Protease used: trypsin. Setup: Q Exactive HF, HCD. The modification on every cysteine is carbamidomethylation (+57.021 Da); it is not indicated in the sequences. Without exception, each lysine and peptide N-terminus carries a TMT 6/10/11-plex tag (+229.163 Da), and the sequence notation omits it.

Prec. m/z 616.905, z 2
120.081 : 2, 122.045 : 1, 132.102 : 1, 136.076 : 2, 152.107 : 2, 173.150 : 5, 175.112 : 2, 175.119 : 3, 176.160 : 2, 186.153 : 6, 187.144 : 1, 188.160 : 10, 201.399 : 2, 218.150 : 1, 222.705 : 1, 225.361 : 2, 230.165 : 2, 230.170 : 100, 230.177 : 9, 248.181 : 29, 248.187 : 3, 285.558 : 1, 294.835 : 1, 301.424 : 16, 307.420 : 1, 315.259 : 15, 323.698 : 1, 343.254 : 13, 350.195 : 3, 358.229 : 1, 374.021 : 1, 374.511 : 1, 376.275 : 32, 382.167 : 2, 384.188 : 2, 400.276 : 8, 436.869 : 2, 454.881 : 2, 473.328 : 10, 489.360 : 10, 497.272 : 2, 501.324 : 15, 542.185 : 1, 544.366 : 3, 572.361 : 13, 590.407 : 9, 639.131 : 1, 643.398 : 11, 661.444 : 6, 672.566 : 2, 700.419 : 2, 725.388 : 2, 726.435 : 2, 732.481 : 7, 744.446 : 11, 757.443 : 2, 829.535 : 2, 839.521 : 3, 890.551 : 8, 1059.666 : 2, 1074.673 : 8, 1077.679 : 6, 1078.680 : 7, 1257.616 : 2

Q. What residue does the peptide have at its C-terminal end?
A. K (lysine).

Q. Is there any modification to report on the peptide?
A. No modifications to list.

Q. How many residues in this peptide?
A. Its length is 8 residues.

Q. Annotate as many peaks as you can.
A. 376.275 y1; 489.360 y2; 590.407 y3; 661.444 y4; 732.481 y5; 890.551 y7; 343.254 b1; 400.276 b2; 501.324 b3; 572.361 b4; 643.398 b5; 744.446 b6; 358.229 y5-NH3++; 726.435 b6-H2O; 839.521 b7-H2O; 315.259 a1; 473.328 a3; 544.366 a4; 230.170 intact tag

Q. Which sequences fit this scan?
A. LGTAATIK
Confidence: confident, 99%

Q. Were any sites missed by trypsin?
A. None were missed.

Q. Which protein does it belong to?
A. Pecanex-like protein 1 (Pcnx1, Q9QYC1), residues 164 to 171.

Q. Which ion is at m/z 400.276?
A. The signal at m/z 400.276 is annotated b2: the first 2 residues (LG), charge 1+.

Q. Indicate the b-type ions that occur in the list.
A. b1, b2, b3, b4, b5 and b6.